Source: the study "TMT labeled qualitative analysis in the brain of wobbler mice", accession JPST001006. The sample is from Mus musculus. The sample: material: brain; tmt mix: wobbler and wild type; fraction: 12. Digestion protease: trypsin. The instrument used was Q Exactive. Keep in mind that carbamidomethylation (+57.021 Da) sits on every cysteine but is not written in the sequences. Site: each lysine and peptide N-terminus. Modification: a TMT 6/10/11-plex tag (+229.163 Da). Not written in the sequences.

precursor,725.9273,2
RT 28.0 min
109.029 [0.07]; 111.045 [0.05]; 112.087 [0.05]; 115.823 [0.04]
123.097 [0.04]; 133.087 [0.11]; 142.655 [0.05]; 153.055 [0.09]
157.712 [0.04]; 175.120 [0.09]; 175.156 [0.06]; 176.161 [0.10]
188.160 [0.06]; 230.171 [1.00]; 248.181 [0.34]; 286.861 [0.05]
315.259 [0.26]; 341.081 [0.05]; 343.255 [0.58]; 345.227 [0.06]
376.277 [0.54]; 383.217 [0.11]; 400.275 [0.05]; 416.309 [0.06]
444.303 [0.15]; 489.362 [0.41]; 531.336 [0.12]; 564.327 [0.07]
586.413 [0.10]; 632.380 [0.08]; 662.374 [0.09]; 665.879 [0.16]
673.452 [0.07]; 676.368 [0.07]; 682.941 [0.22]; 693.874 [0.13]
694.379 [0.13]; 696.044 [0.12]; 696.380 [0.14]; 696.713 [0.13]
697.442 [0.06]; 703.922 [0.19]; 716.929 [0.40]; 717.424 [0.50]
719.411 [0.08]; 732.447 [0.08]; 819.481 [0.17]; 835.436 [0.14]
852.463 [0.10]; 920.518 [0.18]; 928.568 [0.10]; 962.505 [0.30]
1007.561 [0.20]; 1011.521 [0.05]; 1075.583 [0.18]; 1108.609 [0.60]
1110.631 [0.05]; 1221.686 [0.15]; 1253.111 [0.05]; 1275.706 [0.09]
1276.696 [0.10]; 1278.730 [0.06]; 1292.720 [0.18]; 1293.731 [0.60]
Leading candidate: LTSTSNELK (high)
PTMs: only the fixed ones
Formula: C57[13C]8H113N13[15N]2O21
Monoisotopic mass: 1449.8445 Da
Precursor error: -3.0 ppm
Share of listed intensity explained: 53%
Neutral mass: 1449.840 Da
Order taken from the database: N6-E7
Peak assignments: y1 at 376.277, y2 at 489.362, y4 at 732.447, y5 at 819.481, y7 at 1007.561, y8 at 1108.609, b1 at 343.255, b2 at 444.303, b3 at 531.336, b4 at 632.380, b5 at 719.411, b7 at 962.505, b8 at 1075.583, a1 at 315.259, a2 at 416.309, precursor-H2O 2+ at 716.929, precursor-NH3 2+ at 717.424, intact tag at 230.171